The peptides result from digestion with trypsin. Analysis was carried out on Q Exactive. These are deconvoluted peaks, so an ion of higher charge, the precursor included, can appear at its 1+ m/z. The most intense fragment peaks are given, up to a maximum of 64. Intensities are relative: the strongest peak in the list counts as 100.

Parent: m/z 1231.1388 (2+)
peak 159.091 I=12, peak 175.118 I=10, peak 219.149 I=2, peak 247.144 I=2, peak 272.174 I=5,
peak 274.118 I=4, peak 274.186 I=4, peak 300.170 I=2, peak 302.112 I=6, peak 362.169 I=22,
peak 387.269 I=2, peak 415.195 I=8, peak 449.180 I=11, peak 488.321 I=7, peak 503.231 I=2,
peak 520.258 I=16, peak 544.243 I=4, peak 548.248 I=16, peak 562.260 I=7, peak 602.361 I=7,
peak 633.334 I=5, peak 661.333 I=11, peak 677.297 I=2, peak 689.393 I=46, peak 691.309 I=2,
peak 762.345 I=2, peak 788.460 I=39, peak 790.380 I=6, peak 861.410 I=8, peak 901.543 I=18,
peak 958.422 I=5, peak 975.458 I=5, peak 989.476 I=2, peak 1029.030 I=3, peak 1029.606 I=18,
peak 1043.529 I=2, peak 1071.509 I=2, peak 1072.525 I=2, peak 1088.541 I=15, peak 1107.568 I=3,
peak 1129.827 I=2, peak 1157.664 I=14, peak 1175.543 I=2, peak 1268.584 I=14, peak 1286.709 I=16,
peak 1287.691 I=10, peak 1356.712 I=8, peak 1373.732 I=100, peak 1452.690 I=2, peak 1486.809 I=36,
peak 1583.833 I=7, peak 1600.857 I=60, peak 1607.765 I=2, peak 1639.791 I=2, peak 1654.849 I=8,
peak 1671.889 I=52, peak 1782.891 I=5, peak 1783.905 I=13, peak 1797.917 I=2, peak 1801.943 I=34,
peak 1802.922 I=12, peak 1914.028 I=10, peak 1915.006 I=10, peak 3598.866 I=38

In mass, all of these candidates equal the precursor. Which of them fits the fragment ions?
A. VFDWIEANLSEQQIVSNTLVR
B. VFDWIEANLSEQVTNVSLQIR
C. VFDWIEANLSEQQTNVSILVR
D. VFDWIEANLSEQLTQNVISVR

A; VFDWIEANLSEQQIVSNTLVR.

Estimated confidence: very strong
Explained peaks: y12 (1373.732); y14 (1600.857); y15 (1671.889); y6 (689.393); y7 (788.460); y13 (1486.809); b3 (362.169); y9 (1029.606); y8 (901.543); a4 (520.258); y11 (1286.709); b4 (548.248); b9 (1088.541); y10 (1157.664); y16-NH3 (1783.905); imm. W (159.091); b5 (661.333); int FDW (449.180); y1 (175.118); y17 (1914.028); b7 (861.410); y12-NH3 (1356.712); int DWI (415.195); y14-NH3 (1583.833); y5 (602.361); y4 (488.321); int DW (302.112); b6 (790.380); a5 (633.334); b8 (975.458); int WI-CO (272.174); b8-NH3 (958.422); int DWIE (544.243); y2 (274.186); int DW-CO (274.118); b2 (247.144); y3 (387.269); a2 (219.149); int WI (300.170); b9-NH3 (1071.509)